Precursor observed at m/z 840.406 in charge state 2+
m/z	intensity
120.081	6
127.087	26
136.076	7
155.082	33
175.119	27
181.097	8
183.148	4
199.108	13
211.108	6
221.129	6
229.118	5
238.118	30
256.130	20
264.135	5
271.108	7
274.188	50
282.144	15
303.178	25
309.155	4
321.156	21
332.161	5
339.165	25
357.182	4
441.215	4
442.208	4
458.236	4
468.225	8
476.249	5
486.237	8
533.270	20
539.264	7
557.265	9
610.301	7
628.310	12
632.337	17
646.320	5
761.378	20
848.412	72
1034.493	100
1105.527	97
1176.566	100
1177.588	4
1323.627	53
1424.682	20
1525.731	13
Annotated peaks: 175.119 [y1], 303.178 [y2], 533.270 [y4], 632.337 [y5], 761.378 [y6], 848.412 [y7], 1034.493 [y8], 1105.527 [y9], 1176.566 [y10], 1323.627 [y11], 1424.682 [y12], 1525.731 [y13], 155.082 [b2], 256.130 [b3], 646.320 [b7], 238.118 [b3-H2O], 339.165 [b4-H2O], 486.237 [b5-H2O], 628.310 [b7-H2O], 127.087 [a2], 181.097 [int(PT-H2O)], 199.108 [int(PT)], 211.108 [int(EV-H2O)], 229.118 [int(EV)], 120.081 [F immonium]
Match: GPTTFAAWSEVTEQR 99%
Mods: none
Molecular formula: C74H110N20O25
Precursor neutral mass: 1678.797 Da
Residues the ladder does not order: G1-P2, T12-E13

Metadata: Source organism: Microbacterium sp. Conditions of this sample: strain: HG3. enzyme=trypsin. Spectrometer: Q Exactive HF.